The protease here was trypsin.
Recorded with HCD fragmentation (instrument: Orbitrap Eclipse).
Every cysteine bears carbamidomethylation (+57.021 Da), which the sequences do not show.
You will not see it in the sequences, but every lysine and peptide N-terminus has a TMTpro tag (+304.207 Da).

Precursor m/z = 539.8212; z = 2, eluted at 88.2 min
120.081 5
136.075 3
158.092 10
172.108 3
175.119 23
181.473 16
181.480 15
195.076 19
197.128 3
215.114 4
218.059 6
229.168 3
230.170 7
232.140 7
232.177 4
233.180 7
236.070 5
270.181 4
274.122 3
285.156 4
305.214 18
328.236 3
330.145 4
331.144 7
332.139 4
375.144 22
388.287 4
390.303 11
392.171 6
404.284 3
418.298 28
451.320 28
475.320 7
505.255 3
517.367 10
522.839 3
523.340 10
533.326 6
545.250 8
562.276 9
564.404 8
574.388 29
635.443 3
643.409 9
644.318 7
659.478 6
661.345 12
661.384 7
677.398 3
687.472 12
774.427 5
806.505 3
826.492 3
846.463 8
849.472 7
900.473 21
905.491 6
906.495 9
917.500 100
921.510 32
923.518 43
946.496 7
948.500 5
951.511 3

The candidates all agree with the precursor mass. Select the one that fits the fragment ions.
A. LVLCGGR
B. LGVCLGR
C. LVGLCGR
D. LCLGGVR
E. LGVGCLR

Answer: C

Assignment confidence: 99%
Peak labels:
| m/z | ion |
|---|---|
| 158.092 | y1-NH3 |
| 175.119 | y1 |
| 215.114 | y2-NH3 |
| 232.140 | y2 |
| 270.181 | internal VGL |
| 305.214 | intact tag |
| 331.144 | internal GLC |
| 375.144 | y3-NH3 |
| 390.303 | a1 |
| 392.171 | y3 |
| 418.298 | b1 |
| 505.255 | y4 |
| 517.367 | b2 |
| 545.250 | y5-NH3 |
| 562.276 | y5 |
| 574.388 | b3 |
| 644.318 | y6-NH3 |
| 659.478 | a4 |
| 661.345 | y6 |
| 687.472 | b4 |